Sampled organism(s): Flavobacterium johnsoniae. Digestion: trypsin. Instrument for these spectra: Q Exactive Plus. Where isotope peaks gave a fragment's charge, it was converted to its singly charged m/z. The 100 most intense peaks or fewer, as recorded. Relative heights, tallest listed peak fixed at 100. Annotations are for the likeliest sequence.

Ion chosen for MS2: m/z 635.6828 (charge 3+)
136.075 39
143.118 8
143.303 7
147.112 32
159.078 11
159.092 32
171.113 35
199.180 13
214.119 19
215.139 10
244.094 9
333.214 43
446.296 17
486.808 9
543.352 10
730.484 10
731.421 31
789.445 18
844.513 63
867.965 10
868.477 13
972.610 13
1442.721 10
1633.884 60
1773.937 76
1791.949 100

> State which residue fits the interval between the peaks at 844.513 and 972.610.
The gap is 128.097, which matches lysine (K), residue mass 128.095.

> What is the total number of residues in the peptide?
Length: 18 residues.

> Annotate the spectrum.
143.118	a2
147.112	y1
159.078	int GT
171.113	b2
214.119	int NV
215.139	y4-NH3^2
244.094	int EN
333.214	y3
446.296	y4
486.808	y9^2
731.421	y13^2
844.513	y8
867.965	y16^2
972.610	y9
1442.721	b14-NH3
1633.884	y15
1773.937	y17-H2O
1791.949	y17

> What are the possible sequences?
1. LGTGDFENVKDGLLISVK: 99%

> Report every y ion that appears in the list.
y1, y3, y4, y8, y9, y13, y15, y16 and y17.

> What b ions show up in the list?
b2.